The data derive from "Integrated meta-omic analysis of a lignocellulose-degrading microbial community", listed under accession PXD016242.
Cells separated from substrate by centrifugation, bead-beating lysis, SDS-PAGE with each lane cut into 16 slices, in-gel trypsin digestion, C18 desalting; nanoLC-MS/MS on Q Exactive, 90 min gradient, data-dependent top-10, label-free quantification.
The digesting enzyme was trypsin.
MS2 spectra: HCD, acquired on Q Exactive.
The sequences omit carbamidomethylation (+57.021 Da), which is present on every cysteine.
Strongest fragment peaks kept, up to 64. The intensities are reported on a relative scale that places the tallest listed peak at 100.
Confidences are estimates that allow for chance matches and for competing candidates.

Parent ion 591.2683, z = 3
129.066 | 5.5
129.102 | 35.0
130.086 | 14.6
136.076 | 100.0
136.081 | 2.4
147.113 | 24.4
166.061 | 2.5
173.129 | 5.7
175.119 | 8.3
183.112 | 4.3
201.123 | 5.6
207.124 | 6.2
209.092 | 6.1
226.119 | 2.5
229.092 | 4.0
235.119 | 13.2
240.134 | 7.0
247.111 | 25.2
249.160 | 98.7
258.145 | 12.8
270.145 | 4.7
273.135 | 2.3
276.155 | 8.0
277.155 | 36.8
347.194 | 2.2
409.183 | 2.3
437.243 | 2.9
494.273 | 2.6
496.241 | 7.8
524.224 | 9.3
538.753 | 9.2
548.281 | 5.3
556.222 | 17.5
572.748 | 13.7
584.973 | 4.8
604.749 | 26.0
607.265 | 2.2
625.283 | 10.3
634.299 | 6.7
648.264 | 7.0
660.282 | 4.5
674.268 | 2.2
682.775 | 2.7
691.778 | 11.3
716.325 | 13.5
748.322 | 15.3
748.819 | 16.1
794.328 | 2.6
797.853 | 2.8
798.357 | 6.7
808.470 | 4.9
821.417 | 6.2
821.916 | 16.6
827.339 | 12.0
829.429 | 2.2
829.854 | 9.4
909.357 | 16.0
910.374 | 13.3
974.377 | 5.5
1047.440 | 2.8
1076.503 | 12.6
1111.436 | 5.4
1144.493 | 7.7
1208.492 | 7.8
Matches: {"IYLSSPHM(ox)SDEGYEK": "near certain, 99%"}
Modified residues: oxidation on M8; Theoretical neutral mass: 1770.7771 Da; Error: +3.4 ppm; Protein's organism: Acetivibrio thermocellus; Measured neutral mass: 1770.783 Da; Residues whose order the peaks leave open: S9-D10, G12-Y13
Peak annotations: 129.102 -> y1-H2O | 130.086 -> y1-NH3 | 136.076 -> Y immonium | 147.113 -> y1 | 173.129 -> internal-LS-CO | 183.112 -> internal-LS-H2O | 201.123 -> internal-LS | 207.124 -> internal-PH-CO | 235.119 -> internal-PH | 249.160 -> a2 | 258.145 -> y2-H2O | 276.155 -> y2 | 277.155 -> b2 | 409.183 -> internal-SSPH | 496.241 -> y4 | 524.224 -> y9-CH4SO²⁺ | 556.222 -> y9²⁺ | 572.748 -> y10-CH4SO²⁺ | 604.749 -> y10²⁺ | 625.283 -> y5 | 648.264 -> y11²⁺ | 682.775 -> y12-H2O²⁺ | 691.778 -> y12²⁺ | 716.325 -> y13-CH4SO²⁺ | 748.322 -> y13²⁺ | 748.819 -> b13²⁺ | 797.853 -> y14-CH4SO²⁺ | 827.339 -> y7 | 829.854 -> y14²⁺ | 910.374 -> y8-CH4SO | 974.377 -> y8 | 1047.440 -> y9-CH4SO | 1111.436 -> y9 | 1144.493 -> y10-CH4SO | 1208.492 -> y10